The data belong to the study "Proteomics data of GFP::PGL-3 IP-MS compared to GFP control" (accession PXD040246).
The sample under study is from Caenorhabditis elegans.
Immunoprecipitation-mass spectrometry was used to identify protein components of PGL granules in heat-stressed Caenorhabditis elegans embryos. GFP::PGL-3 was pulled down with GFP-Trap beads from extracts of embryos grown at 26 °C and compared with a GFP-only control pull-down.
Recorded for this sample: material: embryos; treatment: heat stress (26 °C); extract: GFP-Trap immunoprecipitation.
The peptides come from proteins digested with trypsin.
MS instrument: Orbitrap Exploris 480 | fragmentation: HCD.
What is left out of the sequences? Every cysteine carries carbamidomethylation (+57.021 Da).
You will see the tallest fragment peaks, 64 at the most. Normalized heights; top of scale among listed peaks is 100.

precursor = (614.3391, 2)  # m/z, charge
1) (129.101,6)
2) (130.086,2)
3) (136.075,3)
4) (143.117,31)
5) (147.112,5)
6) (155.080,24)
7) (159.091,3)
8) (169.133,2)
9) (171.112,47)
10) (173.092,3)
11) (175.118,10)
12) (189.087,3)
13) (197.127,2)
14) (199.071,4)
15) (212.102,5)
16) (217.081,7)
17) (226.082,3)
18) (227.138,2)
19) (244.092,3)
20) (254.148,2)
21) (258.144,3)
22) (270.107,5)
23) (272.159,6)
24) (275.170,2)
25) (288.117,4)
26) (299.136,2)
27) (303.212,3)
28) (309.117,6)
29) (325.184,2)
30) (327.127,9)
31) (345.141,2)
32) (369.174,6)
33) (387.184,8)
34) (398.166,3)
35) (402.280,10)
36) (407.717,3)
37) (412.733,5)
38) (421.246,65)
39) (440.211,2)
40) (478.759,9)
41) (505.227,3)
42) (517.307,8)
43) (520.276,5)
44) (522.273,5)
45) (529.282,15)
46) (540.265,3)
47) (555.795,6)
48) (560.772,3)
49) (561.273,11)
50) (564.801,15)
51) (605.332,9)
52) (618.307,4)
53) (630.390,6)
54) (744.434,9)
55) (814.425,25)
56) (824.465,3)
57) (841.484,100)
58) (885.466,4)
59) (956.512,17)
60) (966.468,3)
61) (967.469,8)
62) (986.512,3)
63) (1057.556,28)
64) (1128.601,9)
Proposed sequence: VATDPNLDVKR (confident, 99%)
Mods: none | Molecular formula: C52H90N16O18 | Monoisotopic mass: 1226.6619 Da | Matched intensity: 80% | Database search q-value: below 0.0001 | Organism: Caenorhabditis elegans | Precursor neutral mass: 1226.664 Da
Fragment annotation: 143.117 a2; 155.080 int AT-H2O; 171.112 b2; 173.092 int AT; 175.118 y1; 189.087 int TD-CO; 199.071 int TD-H2O; 212.102 int PN; 217.081 int TD; 254.148 b3-H2O; 270.107 int ATD-H2O; 272.159 b3; 288.117 int ATD; 303.212 y2; 325.184 int PNL; 327.127 int DPN; 369.174 b4-H2O; 387.184 b4; 402.280 y3; 412.733 y7-NH3 2+; 421.246 y7 2+; 440.211 int DPNL; 478.759 y8 2+; 517.307 y4; 520.276 y9-H2O 2+; 529.282 y9 2+; 555.795 y10-H2O 2+; 564.801 y10 2+; 605.332 precursor-H2O 2+; 630.390 y5; 744.434 y6; 824.465 y7-NH3; 841.484 y7; 956.512 y8; 1057.556 y9; 1128.601 y10